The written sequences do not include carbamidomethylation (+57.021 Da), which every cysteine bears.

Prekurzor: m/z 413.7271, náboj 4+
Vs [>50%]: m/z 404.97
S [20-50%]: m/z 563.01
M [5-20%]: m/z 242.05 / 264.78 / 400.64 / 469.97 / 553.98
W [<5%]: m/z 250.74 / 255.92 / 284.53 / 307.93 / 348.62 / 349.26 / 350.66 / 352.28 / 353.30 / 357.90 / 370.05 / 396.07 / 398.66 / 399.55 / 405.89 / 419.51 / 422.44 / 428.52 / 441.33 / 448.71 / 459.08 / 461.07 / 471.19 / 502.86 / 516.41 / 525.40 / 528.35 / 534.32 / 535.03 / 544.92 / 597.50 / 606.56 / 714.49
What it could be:
1) KIQASGETVGLHHFK: near certain
Modified residues: none; Monoisotopic mass: 1650.8842 Da; Precursor mass error: -3.0 ppm; Intensity explained: 74%; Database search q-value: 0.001; Measured neutral mass: 1650.879 Da
Matched peaks:
mz,ion
242.05,b2
264.78,b5++
357.90,b7++
404.97,y11+++
419.51,y7++
441.33,b4
469.97,y8++
528.35,b5
553.98,y10-H2O++
563.01,y10++
606.56,y11++

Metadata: Sample from Arabidopsis thaliana. The study examines autophosphorylation sites of recombinant Arabidopsis phototropin2 (Phot2). Wild-type Phot2 or a kinase-dead derivative (Phot2-DN) was incubated with ATP under different conditions, such as blue light or darkness, and then analysed for phosphorylation. Proteins were subjected to digestion with trypsin. The mass spectrometer used was LTQ Orbitrap, with CID as the fragmentation method. Fragment tolerance: 0.5 m/z.